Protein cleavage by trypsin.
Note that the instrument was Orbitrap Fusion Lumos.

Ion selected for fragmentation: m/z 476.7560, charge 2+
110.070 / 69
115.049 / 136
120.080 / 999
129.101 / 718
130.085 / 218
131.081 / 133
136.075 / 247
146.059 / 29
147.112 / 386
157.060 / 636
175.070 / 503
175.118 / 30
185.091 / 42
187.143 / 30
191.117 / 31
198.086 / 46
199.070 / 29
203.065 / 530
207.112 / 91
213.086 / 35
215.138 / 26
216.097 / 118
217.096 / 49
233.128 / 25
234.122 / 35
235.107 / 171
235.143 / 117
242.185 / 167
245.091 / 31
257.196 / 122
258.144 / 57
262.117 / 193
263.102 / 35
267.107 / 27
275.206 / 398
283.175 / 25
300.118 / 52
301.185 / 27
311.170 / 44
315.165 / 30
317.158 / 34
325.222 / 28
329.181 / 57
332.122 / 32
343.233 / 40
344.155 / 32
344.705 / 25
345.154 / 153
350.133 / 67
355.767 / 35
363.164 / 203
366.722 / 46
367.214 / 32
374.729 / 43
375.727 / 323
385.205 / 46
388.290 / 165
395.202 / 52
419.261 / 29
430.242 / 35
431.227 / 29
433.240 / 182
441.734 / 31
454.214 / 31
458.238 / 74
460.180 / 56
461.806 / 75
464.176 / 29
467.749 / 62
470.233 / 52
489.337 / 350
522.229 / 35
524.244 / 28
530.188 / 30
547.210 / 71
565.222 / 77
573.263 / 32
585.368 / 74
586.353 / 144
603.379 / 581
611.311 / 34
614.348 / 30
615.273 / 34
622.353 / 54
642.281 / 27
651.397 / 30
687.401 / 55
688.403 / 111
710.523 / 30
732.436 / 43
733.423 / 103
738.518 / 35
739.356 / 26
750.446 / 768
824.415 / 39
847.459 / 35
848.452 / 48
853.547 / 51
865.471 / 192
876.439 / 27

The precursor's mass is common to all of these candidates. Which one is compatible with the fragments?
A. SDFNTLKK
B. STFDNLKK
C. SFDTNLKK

The answer is SDFNTLKK, option A.

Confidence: high
Fragment assignments: 120.080: immonium F | 750.446: y6 | 129.101: y1-H2O | 603.379: y5 | 203.065: b2 | 175.070: a2 | 275.206: y2 | 147.112: y1 | 489.337: y4 | 375.727: y6²⁺ | 130.085: y1-NH3 | 363.164: FNT internal | 262.117: FN internal | 865.471: y7 | 433.240: y7²⁺ | 235.107: DF-CO internal | 242.185: LK internal | 388.290: y3 | 345.154: FNT-H2O internal | 586.353: y5-NH3 | 257.196: y2-H2O | 216.097: NT internal | 733.423: y6-NH3 | 565.222: b5 | 585.368: y5-H2O | 547.210: b5-H2O | 350.133: b3 | 467.749: parent-H2O²⁺ | 329.181: NTL internal | 848.452: y7-NH3 | 366.722: y6-H2O²⁺ | 198.086: NT-H2O internal | 311.170: NTL-H2O internal | 732.436: y6-H2O | 343.233: TLK internal | 234.122: FN-CO internal | 263.102: DF internal | 847.459: y7-H2O | 367.214: y6-NH3²⁺ | 332.122: b3-H2O | 187.143: TL-CO internal | 464.176: b4 | 325.222: TLK-H2O internal | 215.138: TL internal